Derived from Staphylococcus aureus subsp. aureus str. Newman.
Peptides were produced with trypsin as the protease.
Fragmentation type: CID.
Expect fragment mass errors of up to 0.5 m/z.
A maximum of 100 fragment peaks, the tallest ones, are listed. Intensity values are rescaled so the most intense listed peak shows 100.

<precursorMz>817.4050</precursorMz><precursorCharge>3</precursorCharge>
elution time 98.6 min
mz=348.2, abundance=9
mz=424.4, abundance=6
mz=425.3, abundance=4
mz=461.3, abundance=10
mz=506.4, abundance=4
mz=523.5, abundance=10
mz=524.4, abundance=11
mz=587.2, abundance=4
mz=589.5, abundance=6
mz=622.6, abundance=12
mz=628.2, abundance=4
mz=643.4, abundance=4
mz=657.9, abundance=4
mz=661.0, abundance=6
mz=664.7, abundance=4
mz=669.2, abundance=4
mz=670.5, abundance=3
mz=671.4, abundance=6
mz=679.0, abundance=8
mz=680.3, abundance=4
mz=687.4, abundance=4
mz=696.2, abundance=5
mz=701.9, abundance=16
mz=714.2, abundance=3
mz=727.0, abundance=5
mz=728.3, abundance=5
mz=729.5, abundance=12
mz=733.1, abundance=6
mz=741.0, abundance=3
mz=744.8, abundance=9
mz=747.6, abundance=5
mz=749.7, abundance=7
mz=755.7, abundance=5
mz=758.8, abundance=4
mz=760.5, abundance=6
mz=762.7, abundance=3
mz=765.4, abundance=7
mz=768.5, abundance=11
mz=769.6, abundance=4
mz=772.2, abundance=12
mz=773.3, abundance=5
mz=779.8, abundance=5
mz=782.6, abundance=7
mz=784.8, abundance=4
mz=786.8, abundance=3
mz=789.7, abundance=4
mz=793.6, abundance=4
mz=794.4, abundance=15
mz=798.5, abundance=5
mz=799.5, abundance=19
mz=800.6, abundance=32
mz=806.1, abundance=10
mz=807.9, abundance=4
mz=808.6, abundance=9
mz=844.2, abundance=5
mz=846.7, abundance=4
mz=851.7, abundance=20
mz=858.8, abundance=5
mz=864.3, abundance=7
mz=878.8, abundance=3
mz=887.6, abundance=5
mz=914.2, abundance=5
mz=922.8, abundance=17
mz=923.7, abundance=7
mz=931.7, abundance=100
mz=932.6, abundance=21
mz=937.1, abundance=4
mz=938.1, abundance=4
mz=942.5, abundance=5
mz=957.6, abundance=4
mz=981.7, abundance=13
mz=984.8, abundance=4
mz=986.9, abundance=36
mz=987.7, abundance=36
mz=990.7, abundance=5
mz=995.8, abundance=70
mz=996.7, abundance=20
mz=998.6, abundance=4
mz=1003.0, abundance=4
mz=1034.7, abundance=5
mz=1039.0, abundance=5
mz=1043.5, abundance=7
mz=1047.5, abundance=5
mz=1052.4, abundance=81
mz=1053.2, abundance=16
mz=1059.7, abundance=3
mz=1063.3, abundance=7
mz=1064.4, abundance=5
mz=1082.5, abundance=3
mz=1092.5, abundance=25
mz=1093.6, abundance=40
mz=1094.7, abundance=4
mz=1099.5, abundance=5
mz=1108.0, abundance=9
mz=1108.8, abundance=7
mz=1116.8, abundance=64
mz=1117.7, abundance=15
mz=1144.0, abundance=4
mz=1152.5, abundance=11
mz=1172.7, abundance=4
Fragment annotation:
y7	794.4
y8	957.6
y10	1172.7
y11++	622.6
y13++	729.5
y15++	851.7
y16++	931.7
y17++	995.8
y18++	1052.4
y18+++	701.9
y19++	1116.8
y19+++	744.8
y20+++	768.5
b3	348.2
b4	461.3
b7	864.3
y20++ or b20++	1152.5
Candidate peptides:
* FAELQC[Carbamidomethyl]DETLANTYNHAILVK	very high, 99%
Molecular formula: C108H168N28O35S
Theoretical neutral mass: 2449.1948 Da
Cleavages seen: 12 of 20
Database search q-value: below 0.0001
Protein's organism: Staphylococcus aureus